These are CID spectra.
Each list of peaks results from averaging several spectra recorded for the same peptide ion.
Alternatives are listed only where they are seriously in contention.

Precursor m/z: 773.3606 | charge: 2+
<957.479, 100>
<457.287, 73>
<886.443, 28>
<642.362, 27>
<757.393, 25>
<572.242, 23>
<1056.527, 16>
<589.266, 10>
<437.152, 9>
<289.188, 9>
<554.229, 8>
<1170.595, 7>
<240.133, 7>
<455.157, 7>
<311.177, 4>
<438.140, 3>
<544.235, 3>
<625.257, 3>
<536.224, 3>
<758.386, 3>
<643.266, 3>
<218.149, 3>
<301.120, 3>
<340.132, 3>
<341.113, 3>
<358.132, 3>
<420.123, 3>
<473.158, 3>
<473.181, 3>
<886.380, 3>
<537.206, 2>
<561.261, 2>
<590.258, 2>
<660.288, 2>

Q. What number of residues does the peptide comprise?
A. The peptide is 17 residues long.

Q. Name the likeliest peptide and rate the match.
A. GGSSSNVAEDGQPAAAK - firm, 99%

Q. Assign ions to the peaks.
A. [(218.149, "y2"), (289.188, "y3"), (457.287, "y5"), (642.362, "y7"), (757.393, "y8"), (886.443, "y9"), (957.479, "y10"), (1056.527, "y11"), (1170.595, "y12"), (589.266, "b7"), (660.288, "b8"), (358.132, "b5-18"), (473.158, "b6-17"), (572.242, "b7-17"), (643.266, "b8-17"), (886.380, "b10-18"), (561.261, "a7"), (240.133, "int PAA"), (301.120, "int DGQ"), (311.177, "int PAAA"), (758.386, "y8 13C")]